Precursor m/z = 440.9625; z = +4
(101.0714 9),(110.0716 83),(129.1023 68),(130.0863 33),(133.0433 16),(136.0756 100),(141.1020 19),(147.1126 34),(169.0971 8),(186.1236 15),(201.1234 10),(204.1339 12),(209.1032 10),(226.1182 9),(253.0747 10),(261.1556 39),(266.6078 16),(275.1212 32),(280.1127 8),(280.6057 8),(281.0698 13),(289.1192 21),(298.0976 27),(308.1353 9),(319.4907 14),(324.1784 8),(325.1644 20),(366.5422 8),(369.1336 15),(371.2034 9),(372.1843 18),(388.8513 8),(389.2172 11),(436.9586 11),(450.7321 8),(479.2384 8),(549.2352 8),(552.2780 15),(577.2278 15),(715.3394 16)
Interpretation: C[+57.0215]HAAHLNGK[+57.0215]YYQGGK (confidence 0.85)
Chemical formula: C76H113N25O22S; Share of listed intensity explained: 75%; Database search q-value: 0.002; Precursor neutral mass: 1759.821 Da
Peak assignments:
101.0714 → imm Q
110.0716 → imm H
129.1023 → y1-H2O
130.0863 → y1-NH3
133.0433 → a1
136.0756 → imm Y
147.1126 → y1
186.1236 → y2-H2O
204.1339 → y2
209.1032 → int. HA
261.1556 → y3
280.1127 → b5-H2O²⁺
289.1192 → b5²⁺
298.0976 → b2
369.1336 → b3
371.2034 → y4-H2O
372.1843 → y4-NH3
389.2172 → y4
450.7321 → y7²⁺
479.2384 → y8²⁺
549.2352 → a5
552.2780 → y5
577.2278 → b5
715.3394 → y6

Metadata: Taxonomy: Salmo salar. The sample: material: blood serum. The sample was digested using trypsin. Setup: Q Exactive, HCD.